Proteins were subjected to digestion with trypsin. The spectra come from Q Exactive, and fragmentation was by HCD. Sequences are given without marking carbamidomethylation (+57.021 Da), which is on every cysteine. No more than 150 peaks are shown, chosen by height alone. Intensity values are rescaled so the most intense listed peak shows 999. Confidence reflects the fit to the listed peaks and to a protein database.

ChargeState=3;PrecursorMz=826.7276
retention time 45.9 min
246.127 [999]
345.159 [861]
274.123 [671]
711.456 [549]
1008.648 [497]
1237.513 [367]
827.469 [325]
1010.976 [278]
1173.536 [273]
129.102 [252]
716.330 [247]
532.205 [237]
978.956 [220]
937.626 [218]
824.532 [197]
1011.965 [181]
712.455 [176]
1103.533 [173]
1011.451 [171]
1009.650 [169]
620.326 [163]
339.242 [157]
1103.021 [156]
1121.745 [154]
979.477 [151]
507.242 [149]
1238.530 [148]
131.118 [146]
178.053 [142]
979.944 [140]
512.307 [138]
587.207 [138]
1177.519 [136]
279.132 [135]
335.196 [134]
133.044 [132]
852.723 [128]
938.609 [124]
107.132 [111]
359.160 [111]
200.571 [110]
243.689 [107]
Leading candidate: CLALATADSPLKPEEM(ox)DLGDSTK (0.90)
Modified residues: oxidation on M16
Chemical formula: C103H172N26O40S2
Monoisotopic mass: 2477.1666 Da
Precursor error: -2.3 ppm
Share of listed intensity explained: 40%
Neutral mass: 2477.161 Da
Residues whose order the peaks leave open: C1-L2, A5-D17, G19-D20, S21-K23
Labelled peaks: y1-18 = 129.102, a1 = 133.044, a2 = 246.127, b2 = 274.123, y3 = 335.196, internal PLK = 339.242, b3 = 345.159, y5 = 507.242, y6 = 620.326, y19(2+) = 1010.976, y11-64 = 1173.536
Further peaks fit a co-eluting peptide: ICEEIAIIPTKPLR, charge 2, m/z 826.97; its peaks: b4 = 532.205, y6 = 711.456, b6 = 716.330, y7 = 824.532, y8 = 937.626, y10 = 1121.745